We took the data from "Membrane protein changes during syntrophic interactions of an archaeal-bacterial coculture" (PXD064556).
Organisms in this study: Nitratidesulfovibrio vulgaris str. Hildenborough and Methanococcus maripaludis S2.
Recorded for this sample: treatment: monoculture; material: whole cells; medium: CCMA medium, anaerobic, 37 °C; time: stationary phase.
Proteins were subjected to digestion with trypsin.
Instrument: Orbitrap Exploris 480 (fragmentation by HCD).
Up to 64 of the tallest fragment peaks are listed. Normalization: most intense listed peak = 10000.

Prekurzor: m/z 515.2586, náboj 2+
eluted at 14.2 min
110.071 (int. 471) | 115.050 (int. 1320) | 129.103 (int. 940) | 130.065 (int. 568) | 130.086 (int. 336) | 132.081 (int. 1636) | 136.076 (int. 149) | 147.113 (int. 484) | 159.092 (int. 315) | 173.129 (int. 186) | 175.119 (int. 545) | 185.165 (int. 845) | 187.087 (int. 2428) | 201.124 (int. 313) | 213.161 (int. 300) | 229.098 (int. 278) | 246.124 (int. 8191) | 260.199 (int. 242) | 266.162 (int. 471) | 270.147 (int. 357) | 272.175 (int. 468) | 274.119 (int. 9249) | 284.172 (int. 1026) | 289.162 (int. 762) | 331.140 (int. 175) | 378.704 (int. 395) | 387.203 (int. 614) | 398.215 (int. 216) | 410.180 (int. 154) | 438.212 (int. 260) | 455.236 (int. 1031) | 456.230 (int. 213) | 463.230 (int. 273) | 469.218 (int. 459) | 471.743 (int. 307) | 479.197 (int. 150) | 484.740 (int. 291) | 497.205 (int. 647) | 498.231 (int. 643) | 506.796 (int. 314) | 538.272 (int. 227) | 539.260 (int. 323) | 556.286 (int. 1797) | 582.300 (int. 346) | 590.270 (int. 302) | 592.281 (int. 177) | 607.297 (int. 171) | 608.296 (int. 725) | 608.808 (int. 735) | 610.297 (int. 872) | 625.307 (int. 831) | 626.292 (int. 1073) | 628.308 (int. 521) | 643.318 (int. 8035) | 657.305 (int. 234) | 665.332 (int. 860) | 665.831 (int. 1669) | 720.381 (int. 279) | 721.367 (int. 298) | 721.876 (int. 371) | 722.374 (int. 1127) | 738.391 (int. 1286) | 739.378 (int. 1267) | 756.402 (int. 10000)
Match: SWLSTGNHK [99%]
Molecular formula: C45H68N14O14
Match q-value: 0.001
From protein: Large ribosomal subunit protein eL15 (rpl15e, P61370)
Location: 147-155
Organism: Methanococcus maripaludis
Neutral mass: 1028.503 Da
Residues whose order the peaks leave open: none
Peak identities: imm. H (110.071), y1-H2O (129.103), y1-NH3 (130.086), y1 (147.113), imm. W (159.092), int(LS-CO) (173.129), int(LS) (201.124), a2 (246.124), y2-H2O (266.162), b2 (274.119), y2 (284.172), y7 2+ (378.704), b3 (387.203), y3 (398.215), int(TGNH) (410.180), y4-NH3 (438.212), y4 (455.236), y8-NH3 2+ (463.230), y8 2+ (471.743), y5-H2O (538.272), y5-NH3 (539.260), y5 (556.286), y6-H2O (625.307), y6-NH3 (626.292), y6 (643.318), y7-H2O (738.391), y7-NH3 (739.378), y7 (756.402)